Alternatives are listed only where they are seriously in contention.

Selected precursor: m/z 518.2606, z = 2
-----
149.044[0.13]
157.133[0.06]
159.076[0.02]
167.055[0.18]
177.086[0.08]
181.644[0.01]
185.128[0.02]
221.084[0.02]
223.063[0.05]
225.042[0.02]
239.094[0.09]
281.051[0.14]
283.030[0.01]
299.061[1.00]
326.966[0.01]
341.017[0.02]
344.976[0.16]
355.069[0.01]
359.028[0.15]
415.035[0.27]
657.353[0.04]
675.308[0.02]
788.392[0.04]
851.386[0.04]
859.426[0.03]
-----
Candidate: ALSKQEMASA 0.85
Modifications: none
Elemental formula: C42H74N12O16S
Calculated monoisotopic mass: 1034.5066 Da
Error: +0.0 ppm
Bond coverage: 4 of 9
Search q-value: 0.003
Order not shown by the fragments: A1-L2, S3-E6, S9-A10
Assigned peaks:
157.133,a2+
159.076,y2-H2O+
177.086,y2+
185.128,b2+
657.353,b6+
788.392,b7+
851.386,y8+
859.426,b8+

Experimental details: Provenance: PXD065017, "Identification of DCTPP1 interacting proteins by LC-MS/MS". The biological material was derived from Homo sapiens. Enzymatic digestion was performed using trypsin. Recorded on Orbitrap Eclipse. Note that fragments of known charge are reported as if singly charged.